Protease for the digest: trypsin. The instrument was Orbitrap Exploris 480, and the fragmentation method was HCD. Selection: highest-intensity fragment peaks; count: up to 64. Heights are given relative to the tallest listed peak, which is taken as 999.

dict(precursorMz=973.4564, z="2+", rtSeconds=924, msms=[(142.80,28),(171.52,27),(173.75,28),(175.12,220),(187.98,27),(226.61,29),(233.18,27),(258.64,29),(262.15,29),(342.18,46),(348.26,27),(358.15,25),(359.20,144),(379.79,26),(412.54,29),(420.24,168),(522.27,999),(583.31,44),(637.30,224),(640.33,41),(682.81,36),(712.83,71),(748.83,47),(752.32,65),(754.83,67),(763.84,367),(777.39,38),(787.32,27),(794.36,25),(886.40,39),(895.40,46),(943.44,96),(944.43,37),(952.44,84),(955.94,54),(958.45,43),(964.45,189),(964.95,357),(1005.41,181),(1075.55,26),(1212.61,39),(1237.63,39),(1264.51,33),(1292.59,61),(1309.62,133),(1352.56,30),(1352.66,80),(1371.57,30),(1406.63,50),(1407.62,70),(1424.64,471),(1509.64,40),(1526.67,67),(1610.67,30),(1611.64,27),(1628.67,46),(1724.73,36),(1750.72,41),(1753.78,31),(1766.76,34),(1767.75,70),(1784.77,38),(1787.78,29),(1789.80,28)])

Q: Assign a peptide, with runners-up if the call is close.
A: [+304.2071]-DYGHSSSRDDYPSR
P(correct): 0.99
Competing matches: nothing close

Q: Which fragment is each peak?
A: 175.12 = y1; 262.15 = y2; 342.18 = y3-NH3; 358.15 = int(YGH); 359.20 = y3; 420.24 = b1; 522.27 = y4; 583.31 = b2; 637.30 = y5; 640.33 = b3; 712.83 = b10 2+; 752.32 = y6; 754.83 = y13-H2O 2+; 763.84 = y13 2+; 777.39 = b4; 794.36 = b11 2+; 886.40 = b13 2+; 964.45 = precursor-H2O 2+; 964.95 = precursor-NH3 2+; 1292.59 = b9-NH3; 1309.62 = b9; 1406.63 = b10-H2O; 1407.62 = b10-NH3; 1424.64 = b10; 1509.64 = y13-NH3; 1526.67 = y13; 1753.78 = b13-H2O

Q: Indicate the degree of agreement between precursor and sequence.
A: theoretical_mz=973.4516; error=+4.9 ppm.

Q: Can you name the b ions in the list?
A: b1, b2, b3, b4, b9, b10, b11 and b13.

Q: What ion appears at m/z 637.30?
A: The peak at m/z 637.30 is assigned to y5, which represents the last 5 residues (DYPSR), charge 1+.

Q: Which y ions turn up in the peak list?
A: y1, y2, y3, y4, y5, y6 and y13.